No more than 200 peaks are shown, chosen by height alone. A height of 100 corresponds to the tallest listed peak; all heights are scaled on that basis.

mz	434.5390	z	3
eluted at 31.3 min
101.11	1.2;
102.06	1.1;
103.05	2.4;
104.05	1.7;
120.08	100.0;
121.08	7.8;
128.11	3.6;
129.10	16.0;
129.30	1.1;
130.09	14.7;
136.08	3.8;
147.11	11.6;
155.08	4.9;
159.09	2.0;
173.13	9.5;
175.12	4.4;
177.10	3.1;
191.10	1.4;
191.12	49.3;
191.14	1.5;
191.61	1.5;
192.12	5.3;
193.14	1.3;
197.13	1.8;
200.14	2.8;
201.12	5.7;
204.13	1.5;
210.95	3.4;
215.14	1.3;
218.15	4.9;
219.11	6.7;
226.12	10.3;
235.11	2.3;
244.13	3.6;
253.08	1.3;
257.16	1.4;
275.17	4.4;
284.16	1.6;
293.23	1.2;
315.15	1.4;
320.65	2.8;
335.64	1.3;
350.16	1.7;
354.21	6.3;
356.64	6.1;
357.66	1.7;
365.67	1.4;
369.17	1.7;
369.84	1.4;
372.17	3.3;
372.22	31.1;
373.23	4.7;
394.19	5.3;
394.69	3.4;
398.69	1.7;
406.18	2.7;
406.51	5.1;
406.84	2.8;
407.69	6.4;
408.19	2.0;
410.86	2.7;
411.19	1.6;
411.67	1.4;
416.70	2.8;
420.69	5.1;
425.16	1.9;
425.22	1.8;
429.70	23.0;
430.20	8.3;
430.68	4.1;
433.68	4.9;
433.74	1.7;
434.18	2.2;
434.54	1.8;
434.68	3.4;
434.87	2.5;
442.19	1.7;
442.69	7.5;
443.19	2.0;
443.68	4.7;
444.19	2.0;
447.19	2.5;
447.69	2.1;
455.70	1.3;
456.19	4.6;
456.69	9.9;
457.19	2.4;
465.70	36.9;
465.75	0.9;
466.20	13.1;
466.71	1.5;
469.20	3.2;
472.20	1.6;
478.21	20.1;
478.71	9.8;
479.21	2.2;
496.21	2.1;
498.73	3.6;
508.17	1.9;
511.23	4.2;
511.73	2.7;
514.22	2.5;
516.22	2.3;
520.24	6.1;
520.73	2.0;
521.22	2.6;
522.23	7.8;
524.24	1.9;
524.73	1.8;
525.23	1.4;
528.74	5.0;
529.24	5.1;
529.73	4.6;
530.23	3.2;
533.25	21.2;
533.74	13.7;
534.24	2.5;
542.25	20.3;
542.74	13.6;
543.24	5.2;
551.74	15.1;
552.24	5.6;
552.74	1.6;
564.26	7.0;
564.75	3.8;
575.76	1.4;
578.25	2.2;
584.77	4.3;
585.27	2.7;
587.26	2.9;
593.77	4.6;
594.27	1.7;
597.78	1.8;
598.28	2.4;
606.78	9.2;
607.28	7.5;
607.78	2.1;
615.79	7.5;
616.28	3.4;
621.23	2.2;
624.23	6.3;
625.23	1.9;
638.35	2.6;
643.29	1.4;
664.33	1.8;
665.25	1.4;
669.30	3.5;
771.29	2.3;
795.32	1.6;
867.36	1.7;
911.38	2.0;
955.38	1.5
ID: AFSLTVTGDPGAK, carrying a calcium ion in place of two protons (+37.947 Da) at an undetermined site (confidence 0.90)
Neutral mass: 1300.595 Da
Peak assignments:
K immonium 101.11
F immonium 120.08
F immonium M+1 121.08
y1-H2O 129.10
y1-NH3 130.09
y1 147.11
int(PG) 155.08
a2 191.12
a2 M+1 192.12
int(LT-H2O) 197.13
y2-H2O 200.14
y2-NH3 201.12
int(LT) 215.14
y2 218.15
b2 219.11
int(PGA) 226.12
int(FS) 235.11
y3-H2O 257.16
y3 275.17
y4-H2O 354.21
y4 372.22
y4 M+1 373.23
y12+++ 410.86
y12+++ M+1 411.19
precursor+++ 434.54
precursor+++ M+1 434.87
y9++ 442.19
y10++ 498.73
y5-NH3 508.17
y11-H2O++ 533.25
y11-NH3++ 533.74
y11-NH3++ M+1 534.24
y11++ 542.25
y12-H2O++ 606.78
y12-H2O++ M+1 607.28
y12++ 615.79
y7-H2O 665.25

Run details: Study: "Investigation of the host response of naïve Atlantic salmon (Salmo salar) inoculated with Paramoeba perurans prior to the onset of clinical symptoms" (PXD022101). Sample: Salmo salar. Sample details: material: blood serum. Proteolysis was carried out with trypsin. Fragmentation: HCD; instrument: Q Exactive.